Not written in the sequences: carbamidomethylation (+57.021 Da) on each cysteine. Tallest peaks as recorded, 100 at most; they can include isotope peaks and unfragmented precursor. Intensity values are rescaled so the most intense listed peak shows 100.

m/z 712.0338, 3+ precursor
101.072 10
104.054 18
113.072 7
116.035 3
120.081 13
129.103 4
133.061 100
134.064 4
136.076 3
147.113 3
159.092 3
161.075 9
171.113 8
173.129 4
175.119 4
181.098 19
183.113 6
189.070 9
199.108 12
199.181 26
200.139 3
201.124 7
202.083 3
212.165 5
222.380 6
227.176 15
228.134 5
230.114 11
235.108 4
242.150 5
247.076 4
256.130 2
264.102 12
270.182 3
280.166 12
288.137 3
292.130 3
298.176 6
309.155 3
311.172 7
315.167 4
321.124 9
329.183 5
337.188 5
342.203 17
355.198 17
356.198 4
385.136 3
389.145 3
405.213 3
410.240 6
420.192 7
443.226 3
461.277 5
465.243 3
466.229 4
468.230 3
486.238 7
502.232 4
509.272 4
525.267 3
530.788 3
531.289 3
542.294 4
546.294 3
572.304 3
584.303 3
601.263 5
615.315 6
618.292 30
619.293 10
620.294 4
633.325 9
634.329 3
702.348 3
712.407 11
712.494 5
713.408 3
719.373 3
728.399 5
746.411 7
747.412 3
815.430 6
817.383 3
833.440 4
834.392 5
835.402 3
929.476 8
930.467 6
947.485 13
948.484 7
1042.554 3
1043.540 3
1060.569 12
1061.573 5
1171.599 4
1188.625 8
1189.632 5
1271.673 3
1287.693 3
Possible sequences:
  LLDFGSLSNLQVTQPTVGMN: 0.99
Modified residues: none; Error: +0.9 ppm; Matched intensity: 80%; Backbone bonds with an ion: 15 of 19; From protein: Small ribosomal subunit protein eS17 (RPS17, P08708); Protein's organism: Homo sapiens; Observed mass: 2133.080 Da; Residues whose order the peaks leave open: F4-G5, T13-Q14, P15-T16
Peaks accounted for:
- y1, 133.061
- y6, 618.292
- a2, 199.181
- PT-H2O internal, 181.098
- imm(M), 104.054
- PTVG internal, 355.198
- b3, 342.203
- b2, 227.176
- imm(F), 120.081
- b9, 947.485
- y2, 264.102
- b10, 1060.569
- PTV-H2O internal, 280.166
- PT internal, 199.108
- TQ internal, 230.114
- imm(Q), 101.072
- y6 isotope, 619.293
- b6, 633.325
- GM-CO internal, 161.075
- GM internal, 189.070
- y3, 321.124
- PT-CO internal, 171.113
- b11, 1188.625
- b9-H2O, 929.476
- b7, 746.411
- b9 isotope, 948.484
- QVT-H2O internal, 311.172
- SL internal, 201.124
- y4, 420.192
- PTVGM internal, 486.238
- PTV internal, 298.176
- SL-H2O internal, 183.113
- b9-NH3, 930.467
- b6-H2O, 615.315
- b8-H2O, 815.430
- b10 isotope, 1061.573
- LQ internal, 242.150
- NL internal, 228.134
- b11 isotope, 1189.632
- QVT internal, 329.183
- b7-H2O, 728.399
- y6-NH3, 601.263
- SL-CO internal, 173.129
- b8, 833.440
- LSN internal, 315.167
- y2-NH3, 247.076
- b11-NH3, 1171.599
- y1 isotope, 134.064
- PTVG internal isotope, 356.198
- y6 2nd isotope, 620.294
- b5, 546.294
- b7 isotope, 747.412
- b6 isotope, 634.329
- FGS internal, 292.130
- b12, 1287.693
- b10-NH3, 1043.540
- NL-CO internal, 200.139
- b10-H2O, 1042.554
- SNLQ internal, 443.226
- SN internal, 202.083
- FGSL internal, 405.213
- y1-NH3, 116.035
- VGM internal, 288.137

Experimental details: Sample origin: Homo sapiens. Sample details: material: bladder tissue; method: LC-MS/MS, Q Exactive HF. Fragmented using HCD.